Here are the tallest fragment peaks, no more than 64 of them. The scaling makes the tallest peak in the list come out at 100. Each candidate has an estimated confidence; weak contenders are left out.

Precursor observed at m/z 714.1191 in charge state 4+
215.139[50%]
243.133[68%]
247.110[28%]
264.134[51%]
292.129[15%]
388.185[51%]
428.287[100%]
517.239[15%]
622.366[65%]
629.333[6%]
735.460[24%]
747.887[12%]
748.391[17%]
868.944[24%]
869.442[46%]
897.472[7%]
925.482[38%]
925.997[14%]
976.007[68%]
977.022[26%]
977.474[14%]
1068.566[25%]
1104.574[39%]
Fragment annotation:
428.287  y4
622.366  y6 +GH
735.460  y7 +L
747.887  y13 2+
868.944  y15 2+ +LE
925.482  y16 2+ +L
976.007  y17 2+ +T
292.129  b2 +QY
388.185  b3-NH3
629.333  b5-H2O
897.472  b16-H2O 2+
977.474  b17-H2O 2+
264.134  a2
215.139  internal TL
243.133  internal LE
748.391  y13 2+ M+1
869.442  y15 2+ M+1
Peptide: QYLELAGQTLLEHSLDC(cam)FLGHPALK
Reliability: 45%
Could also be: QYLELAGQTILEHSLDC(cam)FLGHPALK [45%]
Observed mass: 2852.447 Da

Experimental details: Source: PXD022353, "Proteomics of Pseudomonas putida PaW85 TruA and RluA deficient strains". The sample is from Pseudomonas putida KT2440. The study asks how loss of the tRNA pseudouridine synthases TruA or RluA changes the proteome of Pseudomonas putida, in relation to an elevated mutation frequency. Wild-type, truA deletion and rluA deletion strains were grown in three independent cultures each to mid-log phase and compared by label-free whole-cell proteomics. Sample conditions: strain: PaW85 (KT2440 isogenic); material: whole cells; genotype: wild type; medium: M9 glucose + casamino acids; time: mid-log phase. The protein sample was treated with trypsin for digestion. For these measurements the instrument was LTQ Orbitrap XL.